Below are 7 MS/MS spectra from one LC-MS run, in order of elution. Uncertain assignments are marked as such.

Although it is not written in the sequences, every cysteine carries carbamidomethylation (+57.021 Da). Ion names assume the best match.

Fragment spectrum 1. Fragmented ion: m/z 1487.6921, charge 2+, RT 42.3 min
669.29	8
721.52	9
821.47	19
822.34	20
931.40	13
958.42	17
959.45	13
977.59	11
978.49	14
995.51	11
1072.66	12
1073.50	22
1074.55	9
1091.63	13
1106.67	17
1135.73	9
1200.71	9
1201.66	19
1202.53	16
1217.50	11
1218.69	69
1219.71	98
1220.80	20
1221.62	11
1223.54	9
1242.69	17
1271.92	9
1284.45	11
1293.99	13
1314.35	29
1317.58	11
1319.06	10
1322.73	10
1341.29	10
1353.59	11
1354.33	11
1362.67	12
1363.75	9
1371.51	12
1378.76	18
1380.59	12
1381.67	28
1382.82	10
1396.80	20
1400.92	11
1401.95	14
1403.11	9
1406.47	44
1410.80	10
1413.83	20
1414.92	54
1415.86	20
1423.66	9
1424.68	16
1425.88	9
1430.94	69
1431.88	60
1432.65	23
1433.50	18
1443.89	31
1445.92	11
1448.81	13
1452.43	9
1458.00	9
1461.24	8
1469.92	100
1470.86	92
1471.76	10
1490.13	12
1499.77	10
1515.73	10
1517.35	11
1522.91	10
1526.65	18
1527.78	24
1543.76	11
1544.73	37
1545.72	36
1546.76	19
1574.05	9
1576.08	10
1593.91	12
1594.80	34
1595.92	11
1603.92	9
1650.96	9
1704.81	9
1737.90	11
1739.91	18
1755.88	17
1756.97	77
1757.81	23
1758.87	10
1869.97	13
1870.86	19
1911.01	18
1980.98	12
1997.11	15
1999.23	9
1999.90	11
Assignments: 821.47 -> y7, 958.42 -> y8, 1218.69 -> y10, 1430.94 -> y12, 1593.91 -> y13, 1911.01 -> y16, 669.29 -> b5, 977.59 -> b8, 1381.67 -> b12, 1544.73 -> b13, 1756.97 -> b15, 1869.97 -> b16, 1414.92 -> b24++, 1200.71 -> y10-H2O, 1201.66 -> y10-NH3, 1980.98 -> y17-NH3, 822.34 -> b7-H2O, 1526.65 -> b13-H2O, 1999.90 -> b17-NH3, 1202.53 -> y10-NH3 iso1, 1382.82 -> b12 iso1, 1431.88 -> y12 iso1, 1545.72 -> b13 iso1, 1757.81 -> b15 iso1
Match: HMTIWGNHSSTQ(deam)YPDLFHTEVCGKK
Confidence: weak
Lower-ranked matches: HMTIWGN(deam)HSSTQYPDLFHTEVCGKK [very weak]
Positional isomers that this scan does not fully resolve.

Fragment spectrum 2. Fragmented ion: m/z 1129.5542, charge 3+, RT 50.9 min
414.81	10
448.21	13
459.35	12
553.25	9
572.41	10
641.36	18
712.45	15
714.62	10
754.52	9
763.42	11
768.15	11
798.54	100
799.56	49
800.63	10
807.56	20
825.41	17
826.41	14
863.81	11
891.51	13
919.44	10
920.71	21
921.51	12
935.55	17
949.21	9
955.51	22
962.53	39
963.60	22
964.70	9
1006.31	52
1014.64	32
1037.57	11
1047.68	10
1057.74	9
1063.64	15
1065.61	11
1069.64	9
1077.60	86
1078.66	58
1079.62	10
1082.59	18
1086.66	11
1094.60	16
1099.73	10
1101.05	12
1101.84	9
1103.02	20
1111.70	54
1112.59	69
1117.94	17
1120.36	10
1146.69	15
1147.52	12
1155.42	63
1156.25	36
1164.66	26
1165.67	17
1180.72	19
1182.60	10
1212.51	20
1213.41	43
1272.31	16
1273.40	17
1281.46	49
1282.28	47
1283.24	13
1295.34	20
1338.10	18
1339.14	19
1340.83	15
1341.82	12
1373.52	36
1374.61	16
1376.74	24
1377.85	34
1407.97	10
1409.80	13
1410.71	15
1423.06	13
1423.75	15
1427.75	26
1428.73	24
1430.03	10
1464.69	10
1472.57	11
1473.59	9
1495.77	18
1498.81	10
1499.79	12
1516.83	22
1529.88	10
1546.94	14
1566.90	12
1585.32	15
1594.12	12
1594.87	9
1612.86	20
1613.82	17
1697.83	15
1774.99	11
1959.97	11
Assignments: 459.35 -> y4, 572.41 -> y5, 798.54 -> y7, 935.55 -> y8, 1180.72 -> y11, 1340.83 -> y12, 1427.75 -> y13, 714.62 -> y13++, 1498.81 -> y14, 1613.82 -> y15, 1006.31 -> y19++, 1063.64 -> y20++, 1155.42 -> y22++, 1213.41 -> y23++, 1281.46 -> y24++, 1338.10 -> y25++, 1373.52 -> y26++, 641.36 -> b7, 712.45 -> b8, 825.41 -> b9, 962.53 -> b10, 1077.60 -> b11, 1164.66 -> b12, 1376.74 -> b14, 1546.94 -> b16, 1959.97 -> b20, 1295.34 -> b26++, 1464.69 -> b29++, 1410.71 -> y13-NH3, 807.56 -> y15++ or b9-H2O, 1146.69 -> b12-H2O or y22-H2O++, 1585.32 -> b31++ or y31-H2O++, 799.56 -> y7 iso1, 963.60 -> b10 iso1, 1078.66 -> b11 iso1, 1165.67 -> b12 iso1, 1341.82 -> y12 iso1, 1428.73 -> y13 iso1, 1499.79 -> y14 iso1
Match: AQGADVVAIHN(deam)SPDGININ(deam)ASCGSTHPEILQAK
Confidence: weak
Lower-ranked matches: AQGADVVAIHN(deam)SPDGIN(deam)INASCGSTHPEILQAK [weak]
Positional isomers that this scan does not fully resolve.

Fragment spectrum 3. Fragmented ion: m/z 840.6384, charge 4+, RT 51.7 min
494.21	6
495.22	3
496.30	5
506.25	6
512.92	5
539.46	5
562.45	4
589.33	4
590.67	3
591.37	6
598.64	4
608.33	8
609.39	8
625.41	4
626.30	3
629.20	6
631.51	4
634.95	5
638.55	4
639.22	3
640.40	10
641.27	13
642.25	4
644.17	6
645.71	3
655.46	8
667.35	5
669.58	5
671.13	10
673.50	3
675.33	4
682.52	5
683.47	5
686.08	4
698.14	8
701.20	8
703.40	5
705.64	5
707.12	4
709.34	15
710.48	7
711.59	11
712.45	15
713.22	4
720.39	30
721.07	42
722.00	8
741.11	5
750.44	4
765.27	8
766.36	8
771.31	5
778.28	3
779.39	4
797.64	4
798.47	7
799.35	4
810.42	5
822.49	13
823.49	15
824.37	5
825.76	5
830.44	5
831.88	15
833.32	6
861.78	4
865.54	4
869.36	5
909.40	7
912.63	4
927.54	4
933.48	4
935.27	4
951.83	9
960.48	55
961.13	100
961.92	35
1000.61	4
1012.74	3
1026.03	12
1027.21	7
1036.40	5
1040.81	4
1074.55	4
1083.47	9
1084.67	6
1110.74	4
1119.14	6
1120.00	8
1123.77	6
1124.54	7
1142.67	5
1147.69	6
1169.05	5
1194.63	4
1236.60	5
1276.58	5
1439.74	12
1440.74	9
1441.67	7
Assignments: 494.21 -> y4, 608.33 -> y5, 709.34 -> y6, 822.49 -> y7, 909.40 -> y8, 960.48 -> y18++, 1026.03 -> y19++, 1083.47 -> y20++, 1194.63 -> b10, 721.07 -> b12++, 951.83 -> y18-H2O++ or y18-NH3++, 710.48 -> y6 iso1
Match: VHDSVYYCVAN(deam)MPGAVPHTSTYSLTNSTMR
Confidence: moderate
Lower-ranked matches: VHDSVYYCVANMPGAVPHTSTYSLTNSTMR as its M+1 isotope [very weak]
A deamidated peptide is hard to tell from a heavier isotope of the unmodified one.

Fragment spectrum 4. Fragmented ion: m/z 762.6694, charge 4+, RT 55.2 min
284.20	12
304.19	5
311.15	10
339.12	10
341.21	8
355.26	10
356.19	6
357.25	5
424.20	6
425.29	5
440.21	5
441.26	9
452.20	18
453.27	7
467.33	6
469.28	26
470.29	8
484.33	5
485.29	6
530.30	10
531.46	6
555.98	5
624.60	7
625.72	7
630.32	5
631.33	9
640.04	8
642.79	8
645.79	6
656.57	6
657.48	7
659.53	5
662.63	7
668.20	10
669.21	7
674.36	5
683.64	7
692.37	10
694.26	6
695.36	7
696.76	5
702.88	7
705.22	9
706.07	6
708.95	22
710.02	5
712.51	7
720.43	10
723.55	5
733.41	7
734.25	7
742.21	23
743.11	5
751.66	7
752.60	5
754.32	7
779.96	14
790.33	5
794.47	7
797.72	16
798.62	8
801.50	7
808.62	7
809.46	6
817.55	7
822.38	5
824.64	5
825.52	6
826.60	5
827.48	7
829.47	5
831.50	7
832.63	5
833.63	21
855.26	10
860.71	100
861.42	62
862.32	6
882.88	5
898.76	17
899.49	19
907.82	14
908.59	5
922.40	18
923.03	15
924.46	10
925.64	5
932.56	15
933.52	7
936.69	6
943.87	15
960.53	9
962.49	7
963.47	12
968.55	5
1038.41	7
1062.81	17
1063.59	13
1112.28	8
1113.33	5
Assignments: 484.33 -> y4, 720.43 -> y6, 833.63 -> y15++, 1062.81 -> y20++, 708.95 -> y20+++, 1112.28 -> y21++, 485.29 -> b6, 712.51 -> b8, 825.52 -> b9, 924.46 -> b10, 692.37 -> b15++, 311.15 -> b4-H2O or y5++, 925.64 -> b10 iso1
Match: LGASGVNLLVNSGTVAGQ(deam)SVDHLHVHVIPR
Confidence: moderate
Lower-ranked matches: LGASGVNLLVN(deam)SGTVAGQSVDHLHVHVIPR [very weak]
Positional isomers that this scan does not fully resolve.

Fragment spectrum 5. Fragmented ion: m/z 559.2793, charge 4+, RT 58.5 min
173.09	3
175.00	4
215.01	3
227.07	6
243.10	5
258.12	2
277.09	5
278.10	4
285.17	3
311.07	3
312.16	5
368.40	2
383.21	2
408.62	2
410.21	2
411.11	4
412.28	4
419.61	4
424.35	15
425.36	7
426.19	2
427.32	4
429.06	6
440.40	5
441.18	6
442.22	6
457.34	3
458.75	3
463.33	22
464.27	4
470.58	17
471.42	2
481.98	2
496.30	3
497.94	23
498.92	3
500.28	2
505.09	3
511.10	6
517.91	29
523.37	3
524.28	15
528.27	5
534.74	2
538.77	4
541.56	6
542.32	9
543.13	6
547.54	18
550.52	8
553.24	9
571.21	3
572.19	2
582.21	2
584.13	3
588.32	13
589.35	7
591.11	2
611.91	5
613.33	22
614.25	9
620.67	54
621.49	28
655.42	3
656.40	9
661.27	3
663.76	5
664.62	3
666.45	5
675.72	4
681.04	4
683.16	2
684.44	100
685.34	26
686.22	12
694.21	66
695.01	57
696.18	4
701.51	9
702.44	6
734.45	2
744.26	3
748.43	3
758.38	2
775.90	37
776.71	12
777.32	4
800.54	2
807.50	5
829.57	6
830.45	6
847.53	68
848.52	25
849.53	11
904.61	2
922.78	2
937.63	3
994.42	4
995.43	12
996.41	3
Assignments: 312.16 -> y2, 588.32 -> y4, 701.51 -> y5, 470.58 -> y7++, 620.67 -> y10++, 694.21 -> y11++, 463.33 -> y11+++, 775.90 -> y12++, 517.91 -> y12+++, 243.10 -> b2, 427.32 -> b4, 542.32 -> b5, 613.33 -> b6, 684.44 -> b7, 424.35 -> b8++, 994.42 -> b9, 497.94 -> b9++, 547.54 -> y9-H2O++, 524.28 -> b5-H2O, 553.24 -> b10-H2O++, 656.40 -> a7, 614.25 -> b6 iso1, 685.34 -> b7 iso1
Match: IELADAAYFEGN(deam)THIYLHR
Confidence: strong

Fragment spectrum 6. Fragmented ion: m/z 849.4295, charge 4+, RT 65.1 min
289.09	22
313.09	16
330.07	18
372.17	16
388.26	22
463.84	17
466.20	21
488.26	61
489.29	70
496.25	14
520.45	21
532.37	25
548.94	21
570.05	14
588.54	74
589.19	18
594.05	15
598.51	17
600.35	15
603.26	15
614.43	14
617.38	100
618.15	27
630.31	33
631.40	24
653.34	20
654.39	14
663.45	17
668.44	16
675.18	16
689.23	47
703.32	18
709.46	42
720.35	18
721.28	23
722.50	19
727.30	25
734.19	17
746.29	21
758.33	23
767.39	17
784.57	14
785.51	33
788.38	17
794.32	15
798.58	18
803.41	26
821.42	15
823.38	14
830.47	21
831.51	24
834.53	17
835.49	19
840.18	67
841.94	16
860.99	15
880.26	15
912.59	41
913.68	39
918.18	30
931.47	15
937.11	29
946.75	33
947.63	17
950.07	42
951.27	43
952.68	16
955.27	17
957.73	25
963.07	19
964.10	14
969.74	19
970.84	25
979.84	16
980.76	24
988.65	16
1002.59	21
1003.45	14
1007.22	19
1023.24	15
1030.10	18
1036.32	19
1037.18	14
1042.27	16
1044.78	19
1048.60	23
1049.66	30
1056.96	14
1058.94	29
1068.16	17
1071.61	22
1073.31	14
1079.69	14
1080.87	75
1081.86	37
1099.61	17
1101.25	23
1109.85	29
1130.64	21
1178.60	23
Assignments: 289.09 -> y3, 388.26 -> y4, 489.29 -> y5, 588.54 -> y6, 689.23 -> y7, 1068.16 -> y22++, 931.47 -> b9, 1130.64 -> b11, 630.31 -> b12++, 988.65 -> b20++, 1080.87 -> b22++ or y10
Match: SVAMTEAQLKAEAEGAESTAIAGPIN(deam)YTVTVGGR as its M+1 isotope
Confidence: moderate

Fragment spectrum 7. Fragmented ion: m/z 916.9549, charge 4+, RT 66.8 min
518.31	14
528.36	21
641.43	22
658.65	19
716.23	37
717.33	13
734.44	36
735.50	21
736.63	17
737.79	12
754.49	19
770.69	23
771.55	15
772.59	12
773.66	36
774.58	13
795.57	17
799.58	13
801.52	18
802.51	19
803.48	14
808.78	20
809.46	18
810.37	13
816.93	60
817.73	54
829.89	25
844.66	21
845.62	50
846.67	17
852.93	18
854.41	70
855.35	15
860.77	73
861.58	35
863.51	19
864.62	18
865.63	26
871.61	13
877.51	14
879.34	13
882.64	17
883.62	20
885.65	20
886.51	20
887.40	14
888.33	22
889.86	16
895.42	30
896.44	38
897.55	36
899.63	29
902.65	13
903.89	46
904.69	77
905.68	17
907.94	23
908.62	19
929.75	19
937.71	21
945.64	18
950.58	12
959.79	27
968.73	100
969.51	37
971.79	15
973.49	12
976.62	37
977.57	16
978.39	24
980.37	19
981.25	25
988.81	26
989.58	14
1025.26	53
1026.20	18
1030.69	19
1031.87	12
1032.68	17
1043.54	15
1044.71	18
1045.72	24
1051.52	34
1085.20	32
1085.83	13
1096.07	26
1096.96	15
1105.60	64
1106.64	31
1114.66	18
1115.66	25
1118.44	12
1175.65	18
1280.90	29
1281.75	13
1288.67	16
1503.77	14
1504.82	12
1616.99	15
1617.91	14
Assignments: 658.65 -> y12++, 773.66 -> y14++, 816.93 -> y15++, 860.77 -> y16++, 903.89 -> y17++, 968.73 -> y18++, 1025.26 -> y19++, 1280.90 -> y24++, 854.41 -> y24+++, 1085.20 -> y30+++, 734.44 -> b7, 863.51 -> b8, 976.62 -> b9, 1105.60 -> b10, 1503.77 -> b14, 973.49 -> b18++, 1175.65 -> b22++, 1051.52 -> y29+++ or b20-H2O++, 735.50 -> b7 iso1, 977.57 -> b9 iso1, 1106.64 -> b10 iso1, 1504.82 -> b14 iso1
Match: LAEVTGYEIEPADDLIESSSDN(deam)GAYITVHSAIKR
Confidence: strong

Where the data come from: The sample was obtained from Cutibacterium granulosum DSM 20700. The protease here was trypsin. Instrument used: Orbitrap Fusion Lumos. Fragmentation used: CID. Fragment m/z values are accurate only to about 0.5.